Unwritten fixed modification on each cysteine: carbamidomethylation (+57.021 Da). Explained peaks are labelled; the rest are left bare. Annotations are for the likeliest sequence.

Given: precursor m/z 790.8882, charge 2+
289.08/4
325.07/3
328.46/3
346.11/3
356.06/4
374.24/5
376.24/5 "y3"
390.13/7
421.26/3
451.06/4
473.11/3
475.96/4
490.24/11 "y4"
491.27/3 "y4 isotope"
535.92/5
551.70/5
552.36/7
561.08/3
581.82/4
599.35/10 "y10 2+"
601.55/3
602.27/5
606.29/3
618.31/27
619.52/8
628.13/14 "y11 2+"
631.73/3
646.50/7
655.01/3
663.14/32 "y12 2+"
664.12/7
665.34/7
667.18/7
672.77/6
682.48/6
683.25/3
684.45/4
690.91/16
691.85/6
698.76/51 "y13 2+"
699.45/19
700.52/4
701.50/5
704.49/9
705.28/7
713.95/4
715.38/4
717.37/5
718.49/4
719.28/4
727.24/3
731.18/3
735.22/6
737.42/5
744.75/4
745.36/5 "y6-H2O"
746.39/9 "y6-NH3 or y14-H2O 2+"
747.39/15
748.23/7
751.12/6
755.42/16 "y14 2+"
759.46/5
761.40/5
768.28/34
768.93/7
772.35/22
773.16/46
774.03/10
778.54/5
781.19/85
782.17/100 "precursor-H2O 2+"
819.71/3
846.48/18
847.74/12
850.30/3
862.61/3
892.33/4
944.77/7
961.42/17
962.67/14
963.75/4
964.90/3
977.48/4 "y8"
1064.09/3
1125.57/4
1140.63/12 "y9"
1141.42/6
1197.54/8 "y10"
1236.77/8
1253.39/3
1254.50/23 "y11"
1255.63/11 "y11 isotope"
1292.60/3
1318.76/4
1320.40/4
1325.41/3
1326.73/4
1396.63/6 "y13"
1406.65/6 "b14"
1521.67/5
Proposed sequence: ALAAGGYDVEK[+15.9949]NNSR (confidence 0.90); or ALAAGGYDVK[+15.9949]ENNSR (confidence 0.05)
These differ by one swap of neighbours.
Modified residues: oxidation on K11
Formula: C65H105N21O25
Intensity explained: 33%
From protein: Histone H1.5 (H1-5, P16401)
Protein positions: 68-82
Taxon: Homo sapiens
Stretches of unproven order: D8-K11, N13-S14

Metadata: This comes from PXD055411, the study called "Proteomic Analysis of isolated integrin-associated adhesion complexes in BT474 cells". Sample source (organism): Homo sapiens. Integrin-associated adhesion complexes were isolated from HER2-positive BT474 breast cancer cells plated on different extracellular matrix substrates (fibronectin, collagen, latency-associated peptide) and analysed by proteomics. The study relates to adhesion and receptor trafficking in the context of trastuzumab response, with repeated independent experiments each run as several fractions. Recorded for this sample: strain: BT474; material: isolated integrin-associated adhesion complexes. Tandem mass spectra were obtained on LTQ FT. Fragment tolerance: 0.5 m/z.